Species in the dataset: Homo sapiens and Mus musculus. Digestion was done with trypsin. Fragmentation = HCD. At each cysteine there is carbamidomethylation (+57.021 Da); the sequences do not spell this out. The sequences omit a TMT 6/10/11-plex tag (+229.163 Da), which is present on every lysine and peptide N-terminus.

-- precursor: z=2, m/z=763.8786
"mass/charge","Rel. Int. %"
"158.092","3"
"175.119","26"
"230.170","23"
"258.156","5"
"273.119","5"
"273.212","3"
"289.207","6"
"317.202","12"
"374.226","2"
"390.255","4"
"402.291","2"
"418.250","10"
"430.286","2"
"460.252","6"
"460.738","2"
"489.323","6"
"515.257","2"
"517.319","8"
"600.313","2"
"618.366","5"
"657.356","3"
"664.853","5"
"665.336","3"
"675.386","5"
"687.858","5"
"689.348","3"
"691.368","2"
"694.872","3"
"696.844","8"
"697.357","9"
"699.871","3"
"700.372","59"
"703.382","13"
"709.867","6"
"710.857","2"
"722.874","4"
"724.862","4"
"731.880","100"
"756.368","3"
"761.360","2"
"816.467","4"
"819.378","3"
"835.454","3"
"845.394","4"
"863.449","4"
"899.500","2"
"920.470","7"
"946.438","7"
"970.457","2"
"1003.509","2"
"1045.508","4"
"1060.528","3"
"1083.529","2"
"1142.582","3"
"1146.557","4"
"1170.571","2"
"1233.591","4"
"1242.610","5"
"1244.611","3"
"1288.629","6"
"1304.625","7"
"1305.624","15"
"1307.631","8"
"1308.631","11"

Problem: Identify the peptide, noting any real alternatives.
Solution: STVTGGMGM[+15.9949]GLDR
P(correct): 99%

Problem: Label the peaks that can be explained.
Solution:
y1-NH3+ 158.09
y1+ 175.12
whole tag 230.17
y2-NH3+ 273.12
a1+ 289.21
b1+ 317.20
a2+ 390.26
b2+ 418.25
y4+ 460.25
a3+ 489.32
b3+ 517.32
y6-CH4SO+ 600.31
b4+ 618.37
b5+ 675.39
parent-CH4SO++ 731.88
a7+ 835.45
y9-CH4SO+ 845.39
b7+ 863.45
b8+ 920.47
y10-CH4SO+ 946.44
b9-CH4SO+ 1003.51
y11-CH4SO+ 1045.51
b10-CH4SO+ 1060.53
y12-CH4SO+ 1146.56

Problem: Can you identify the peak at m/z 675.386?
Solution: The peak at m/z 675.386 comes from b5+, that is, the first 5 residues (STVTG), charge 1+.

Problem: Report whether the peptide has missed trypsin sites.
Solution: No missed sites.